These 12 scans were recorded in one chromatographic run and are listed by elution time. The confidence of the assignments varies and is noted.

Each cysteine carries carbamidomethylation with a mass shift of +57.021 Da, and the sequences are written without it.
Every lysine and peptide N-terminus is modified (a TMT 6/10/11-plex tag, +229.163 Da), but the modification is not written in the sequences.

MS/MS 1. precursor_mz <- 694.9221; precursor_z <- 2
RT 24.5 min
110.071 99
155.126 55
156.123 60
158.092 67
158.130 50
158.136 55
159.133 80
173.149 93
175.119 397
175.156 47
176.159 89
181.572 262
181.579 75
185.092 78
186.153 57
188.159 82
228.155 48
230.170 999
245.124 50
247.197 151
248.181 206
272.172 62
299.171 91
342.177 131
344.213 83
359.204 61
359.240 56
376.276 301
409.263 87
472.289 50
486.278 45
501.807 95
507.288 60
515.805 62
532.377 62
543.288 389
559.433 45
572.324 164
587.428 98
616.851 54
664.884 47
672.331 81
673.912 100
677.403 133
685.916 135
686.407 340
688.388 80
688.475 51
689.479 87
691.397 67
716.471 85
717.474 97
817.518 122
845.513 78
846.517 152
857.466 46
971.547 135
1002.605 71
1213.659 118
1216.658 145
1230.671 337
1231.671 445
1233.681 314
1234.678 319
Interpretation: not identified

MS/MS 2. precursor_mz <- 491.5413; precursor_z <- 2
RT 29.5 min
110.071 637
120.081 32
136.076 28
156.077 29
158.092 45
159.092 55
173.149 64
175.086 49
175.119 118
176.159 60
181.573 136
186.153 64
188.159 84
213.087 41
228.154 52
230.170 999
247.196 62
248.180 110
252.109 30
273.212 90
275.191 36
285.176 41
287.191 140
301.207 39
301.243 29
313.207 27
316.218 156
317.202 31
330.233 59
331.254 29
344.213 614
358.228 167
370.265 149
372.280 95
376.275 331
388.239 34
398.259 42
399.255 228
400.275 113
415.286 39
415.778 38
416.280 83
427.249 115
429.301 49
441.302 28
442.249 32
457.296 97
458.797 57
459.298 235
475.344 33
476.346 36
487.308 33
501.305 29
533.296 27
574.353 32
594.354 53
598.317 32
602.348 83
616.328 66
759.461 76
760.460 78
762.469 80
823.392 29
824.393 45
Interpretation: unknown

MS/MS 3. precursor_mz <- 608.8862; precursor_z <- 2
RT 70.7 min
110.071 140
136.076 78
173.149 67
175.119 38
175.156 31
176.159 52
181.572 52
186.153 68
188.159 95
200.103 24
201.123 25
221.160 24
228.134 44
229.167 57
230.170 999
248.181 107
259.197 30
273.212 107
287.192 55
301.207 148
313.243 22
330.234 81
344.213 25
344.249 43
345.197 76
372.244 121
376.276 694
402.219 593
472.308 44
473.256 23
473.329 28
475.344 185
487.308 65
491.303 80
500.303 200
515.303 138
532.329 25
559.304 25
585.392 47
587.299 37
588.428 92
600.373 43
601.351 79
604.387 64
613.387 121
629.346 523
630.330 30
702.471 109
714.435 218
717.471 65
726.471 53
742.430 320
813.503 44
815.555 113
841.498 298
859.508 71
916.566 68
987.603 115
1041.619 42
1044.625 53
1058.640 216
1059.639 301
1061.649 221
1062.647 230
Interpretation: GDINLVK
Match confidence: probable, 85%
Other possibilities: none close
Fragment assignments:
230.170 whole tag
376.276 y1
402.219 b2
629.346 b4
742.430 b5
841.498 b6
714.435 a5
475.344 y2
515.303 b3
815.555 y5
702.471 y4
588.428 y3
601.351 a4
487.308 a3
287.192 b1
813.503 a6
600.373 parent-NH3 2+
259.197 a1

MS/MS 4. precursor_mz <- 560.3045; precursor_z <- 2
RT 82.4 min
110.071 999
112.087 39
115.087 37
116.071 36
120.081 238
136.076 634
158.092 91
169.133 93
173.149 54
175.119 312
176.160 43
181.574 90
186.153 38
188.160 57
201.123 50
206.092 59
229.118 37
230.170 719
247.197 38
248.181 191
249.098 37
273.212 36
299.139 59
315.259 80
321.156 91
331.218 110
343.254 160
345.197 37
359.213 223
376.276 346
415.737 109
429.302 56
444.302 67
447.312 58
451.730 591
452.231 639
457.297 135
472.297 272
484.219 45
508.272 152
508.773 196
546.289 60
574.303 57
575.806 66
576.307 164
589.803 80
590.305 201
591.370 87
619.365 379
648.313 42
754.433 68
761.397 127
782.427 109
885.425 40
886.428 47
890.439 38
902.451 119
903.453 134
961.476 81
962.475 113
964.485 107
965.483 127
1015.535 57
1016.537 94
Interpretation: unknown

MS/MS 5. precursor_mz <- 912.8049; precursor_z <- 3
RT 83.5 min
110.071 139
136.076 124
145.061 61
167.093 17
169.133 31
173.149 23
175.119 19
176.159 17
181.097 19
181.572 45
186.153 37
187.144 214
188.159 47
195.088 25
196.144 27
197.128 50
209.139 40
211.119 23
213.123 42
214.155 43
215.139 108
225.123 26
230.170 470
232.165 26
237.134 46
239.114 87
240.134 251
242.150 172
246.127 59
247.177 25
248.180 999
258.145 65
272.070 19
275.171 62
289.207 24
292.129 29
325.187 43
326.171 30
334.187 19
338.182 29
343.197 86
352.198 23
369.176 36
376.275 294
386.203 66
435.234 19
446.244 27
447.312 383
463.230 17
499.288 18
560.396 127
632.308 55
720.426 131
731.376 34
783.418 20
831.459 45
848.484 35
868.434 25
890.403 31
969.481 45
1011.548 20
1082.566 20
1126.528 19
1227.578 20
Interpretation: unknown

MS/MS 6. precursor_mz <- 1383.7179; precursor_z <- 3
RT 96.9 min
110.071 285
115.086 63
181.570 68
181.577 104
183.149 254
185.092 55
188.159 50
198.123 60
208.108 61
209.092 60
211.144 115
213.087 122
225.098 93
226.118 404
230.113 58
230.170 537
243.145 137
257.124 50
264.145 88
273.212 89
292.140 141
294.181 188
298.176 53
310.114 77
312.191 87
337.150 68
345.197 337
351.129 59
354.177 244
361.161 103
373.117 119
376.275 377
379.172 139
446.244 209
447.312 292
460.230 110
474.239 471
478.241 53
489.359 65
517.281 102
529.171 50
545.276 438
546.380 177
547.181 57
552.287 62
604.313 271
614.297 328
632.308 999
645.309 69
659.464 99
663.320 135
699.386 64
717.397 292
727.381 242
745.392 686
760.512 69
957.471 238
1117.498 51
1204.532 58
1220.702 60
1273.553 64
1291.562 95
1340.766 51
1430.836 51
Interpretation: no reliable match

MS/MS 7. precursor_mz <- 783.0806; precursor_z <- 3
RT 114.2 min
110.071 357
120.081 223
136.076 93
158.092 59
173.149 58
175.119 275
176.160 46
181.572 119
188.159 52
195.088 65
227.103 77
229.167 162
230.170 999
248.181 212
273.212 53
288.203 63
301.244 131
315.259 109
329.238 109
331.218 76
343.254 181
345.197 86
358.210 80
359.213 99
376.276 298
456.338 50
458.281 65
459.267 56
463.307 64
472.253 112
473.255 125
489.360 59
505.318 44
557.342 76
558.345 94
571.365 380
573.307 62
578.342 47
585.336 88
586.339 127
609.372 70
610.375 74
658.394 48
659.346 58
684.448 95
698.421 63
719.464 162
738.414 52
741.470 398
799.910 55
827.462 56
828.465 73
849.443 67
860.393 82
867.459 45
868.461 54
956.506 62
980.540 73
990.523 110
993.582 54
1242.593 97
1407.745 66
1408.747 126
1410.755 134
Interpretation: no peptide assigned

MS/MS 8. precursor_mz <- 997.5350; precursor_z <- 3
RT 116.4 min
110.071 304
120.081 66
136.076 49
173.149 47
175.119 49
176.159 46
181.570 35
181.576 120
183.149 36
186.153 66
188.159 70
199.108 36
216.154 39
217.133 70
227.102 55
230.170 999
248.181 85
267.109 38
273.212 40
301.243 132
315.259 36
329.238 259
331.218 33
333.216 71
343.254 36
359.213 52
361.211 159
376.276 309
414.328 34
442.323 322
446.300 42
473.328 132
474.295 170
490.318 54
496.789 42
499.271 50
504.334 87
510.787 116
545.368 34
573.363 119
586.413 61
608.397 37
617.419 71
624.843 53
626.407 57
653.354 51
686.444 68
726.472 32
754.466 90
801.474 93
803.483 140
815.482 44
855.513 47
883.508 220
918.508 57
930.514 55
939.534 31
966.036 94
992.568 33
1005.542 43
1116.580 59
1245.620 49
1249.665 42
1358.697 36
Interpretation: unidentified

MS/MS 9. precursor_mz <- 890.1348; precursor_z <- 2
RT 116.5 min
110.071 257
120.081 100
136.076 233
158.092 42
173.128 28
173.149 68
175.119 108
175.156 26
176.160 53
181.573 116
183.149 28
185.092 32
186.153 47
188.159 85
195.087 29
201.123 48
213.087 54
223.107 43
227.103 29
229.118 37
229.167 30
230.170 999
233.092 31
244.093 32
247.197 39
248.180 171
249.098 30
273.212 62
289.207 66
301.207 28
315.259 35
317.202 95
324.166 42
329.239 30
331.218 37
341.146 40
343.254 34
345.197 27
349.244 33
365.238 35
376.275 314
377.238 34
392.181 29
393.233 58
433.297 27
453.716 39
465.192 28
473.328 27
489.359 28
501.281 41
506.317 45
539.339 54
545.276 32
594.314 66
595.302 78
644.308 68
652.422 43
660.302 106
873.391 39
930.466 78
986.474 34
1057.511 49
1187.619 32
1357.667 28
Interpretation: no peptide assigned

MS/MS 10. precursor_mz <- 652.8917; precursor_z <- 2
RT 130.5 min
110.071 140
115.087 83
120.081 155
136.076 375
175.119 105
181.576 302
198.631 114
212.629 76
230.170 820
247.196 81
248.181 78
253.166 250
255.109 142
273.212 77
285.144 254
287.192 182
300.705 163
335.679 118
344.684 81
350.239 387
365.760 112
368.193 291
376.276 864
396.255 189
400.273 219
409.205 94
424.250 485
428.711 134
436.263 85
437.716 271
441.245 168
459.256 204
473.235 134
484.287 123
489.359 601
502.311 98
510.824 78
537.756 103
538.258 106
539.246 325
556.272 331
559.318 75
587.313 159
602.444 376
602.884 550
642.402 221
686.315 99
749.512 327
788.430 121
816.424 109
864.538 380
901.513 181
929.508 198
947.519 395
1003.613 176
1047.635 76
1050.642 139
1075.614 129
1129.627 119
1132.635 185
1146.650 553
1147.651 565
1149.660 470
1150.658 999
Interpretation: unidentified

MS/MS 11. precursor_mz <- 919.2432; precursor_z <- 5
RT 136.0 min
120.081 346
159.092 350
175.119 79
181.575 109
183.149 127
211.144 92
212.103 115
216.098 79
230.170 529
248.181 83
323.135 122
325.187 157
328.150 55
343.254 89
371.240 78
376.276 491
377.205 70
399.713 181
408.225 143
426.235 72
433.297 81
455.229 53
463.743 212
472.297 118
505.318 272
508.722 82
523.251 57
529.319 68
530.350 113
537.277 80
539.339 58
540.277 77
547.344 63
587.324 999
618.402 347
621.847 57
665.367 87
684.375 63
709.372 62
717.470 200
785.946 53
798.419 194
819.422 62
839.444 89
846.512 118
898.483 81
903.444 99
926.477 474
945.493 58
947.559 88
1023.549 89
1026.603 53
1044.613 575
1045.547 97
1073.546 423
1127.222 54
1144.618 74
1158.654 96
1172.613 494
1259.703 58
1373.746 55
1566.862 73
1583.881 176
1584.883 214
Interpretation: none found

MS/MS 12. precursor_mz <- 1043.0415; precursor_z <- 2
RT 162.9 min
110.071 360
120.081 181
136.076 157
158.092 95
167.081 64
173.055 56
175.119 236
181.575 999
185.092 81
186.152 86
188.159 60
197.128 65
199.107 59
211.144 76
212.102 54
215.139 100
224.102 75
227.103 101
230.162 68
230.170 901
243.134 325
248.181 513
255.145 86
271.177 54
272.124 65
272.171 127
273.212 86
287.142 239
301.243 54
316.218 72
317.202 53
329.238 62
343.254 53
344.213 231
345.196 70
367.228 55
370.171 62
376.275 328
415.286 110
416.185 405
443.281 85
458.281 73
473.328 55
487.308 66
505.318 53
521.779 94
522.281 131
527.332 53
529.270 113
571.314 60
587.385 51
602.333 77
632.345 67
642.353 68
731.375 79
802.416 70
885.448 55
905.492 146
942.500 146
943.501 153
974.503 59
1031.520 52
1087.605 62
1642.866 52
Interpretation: not identified

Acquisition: Sample species: Mus musculus. Sample conditions: strain: C57BL/6J background; material: hippocampus; time: postnatal day 20; extract: total proteome (phospho-enrichment flow-through), high-pH reversed-phase fraction; tmt mix: 5 control and 5 Ndr1/2 double knockout hippocampi; fraction: high-pH fraction 4. Proteins were digested with trypsin. For these measurements the instrument was Orbitrap Eclipse and fragmentation was done by HCD.